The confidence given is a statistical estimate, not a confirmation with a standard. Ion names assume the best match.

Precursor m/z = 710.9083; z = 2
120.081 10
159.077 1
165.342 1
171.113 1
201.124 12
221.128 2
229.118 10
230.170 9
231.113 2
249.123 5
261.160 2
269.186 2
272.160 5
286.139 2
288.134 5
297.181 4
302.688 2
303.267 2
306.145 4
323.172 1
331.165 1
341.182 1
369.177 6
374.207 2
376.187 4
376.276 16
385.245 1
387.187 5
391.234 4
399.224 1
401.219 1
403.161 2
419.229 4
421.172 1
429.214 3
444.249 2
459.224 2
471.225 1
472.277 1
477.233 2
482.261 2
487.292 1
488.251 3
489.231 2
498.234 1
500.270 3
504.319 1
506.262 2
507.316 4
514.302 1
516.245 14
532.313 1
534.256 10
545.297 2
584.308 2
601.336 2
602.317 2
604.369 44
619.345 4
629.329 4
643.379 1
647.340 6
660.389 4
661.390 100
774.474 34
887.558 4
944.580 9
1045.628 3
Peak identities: 661.390 is y4, 604.369 is y3, 774.474 is y5, 376.276 is y1, 516.245 is b5-18, 201.124 is a2, 229.118 is b2, 534.256 is b5, 120.081 is imm(F), 944.580 is y7, 230.170 is tag ion, 647.340 is b6, 249.123 is internal FT, 272.160 is internal TGL, 288.134 is internal FTG-18, 619.345 is a6, 629.329 is b6-18, 419.229 is internal IFTG, 887.558 is y6, 376.187 is b3, 507.316 is y2, 306.145 is internal FTG, 1045.628 is y8, 477.233 is b4, 231.113 is internal FT-18, 221.128 is internal FT-28, 506.262 is a5, 261.160 is internal IF, 459.224 is b4-18, 643.379 is y4-18, 385.245 is internal TGLI, 171.113 is internal GL, 159.077 is internal TG
Putative peptide: DIFTGLIGPMK[TMT6plex] (0.99)
Precursor mass error: +1.5 ppm; Organism: Mus musculus; Precursor neutral mass: 1419.802 Da

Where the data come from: Species of origin: Mus musculus. Sample conditions: strain: NOD; fraction: HiRIEF fraction 01. Digestion enzyme: trypsin. Spectra were acquired by HCD fragmentation; the instrument was Q Exactive HF.